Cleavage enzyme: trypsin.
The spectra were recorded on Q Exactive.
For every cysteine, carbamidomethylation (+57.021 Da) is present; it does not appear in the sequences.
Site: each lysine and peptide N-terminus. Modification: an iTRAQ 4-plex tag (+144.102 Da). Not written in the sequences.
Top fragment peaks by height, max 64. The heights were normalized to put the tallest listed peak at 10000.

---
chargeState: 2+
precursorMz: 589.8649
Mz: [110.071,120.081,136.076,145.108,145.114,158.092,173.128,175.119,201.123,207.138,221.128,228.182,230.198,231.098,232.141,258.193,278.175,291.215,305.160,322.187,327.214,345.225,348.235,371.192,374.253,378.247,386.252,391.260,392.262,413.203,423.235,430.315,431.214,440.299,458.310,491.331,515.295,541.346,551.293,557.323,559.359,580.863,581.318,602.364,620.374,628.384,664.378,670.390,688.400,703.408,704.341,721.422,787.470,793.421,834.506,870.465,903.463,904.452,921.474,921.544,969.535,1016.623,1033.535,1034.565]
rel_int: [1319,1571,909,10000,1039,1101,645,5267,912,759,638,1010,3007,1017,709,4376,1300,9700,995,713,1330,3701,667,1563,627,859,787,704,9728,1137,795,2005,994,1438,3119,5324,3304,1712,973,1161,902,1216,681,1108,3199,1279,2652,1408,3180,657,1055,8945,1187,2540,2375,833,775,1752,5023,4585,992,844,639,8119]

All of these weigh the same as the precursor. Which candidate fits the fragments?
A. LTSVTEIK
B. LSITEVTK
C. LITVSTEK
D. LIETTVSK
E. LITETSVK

The answer is B, LSITEVTK. Looking at matched b and y ions, we get 3 for A, 13 for B, 3 for C, 4 for D and 3 for E.

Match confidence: 0.99
Ion assignments: 291.215: y1, 392.262: y2, 491.331: y3, 620.374: y4, 721.422: y5, 834.506: y6, 921.544: y7, 258.193: b1, 345.225: b2, 458.310: b3, 559.359: b4, 688.400: b5, 787.470: b6, 374.253: y2-H2O, 602.364: y4-H2O, 703.408: y5-H2O, 327.214: b2-H2O, 440.299: b3-H2O, 541.346: b4-H2O, 670.390: b5-H2O, 230.198: a1, 430.315: a3, 580.863: precursor-H2O(2+), 173.128: internal-SI-CO, 201.123: internal-SI, 231.098: internal-TE, 431.214: internal-SITE, 145.108: tag ion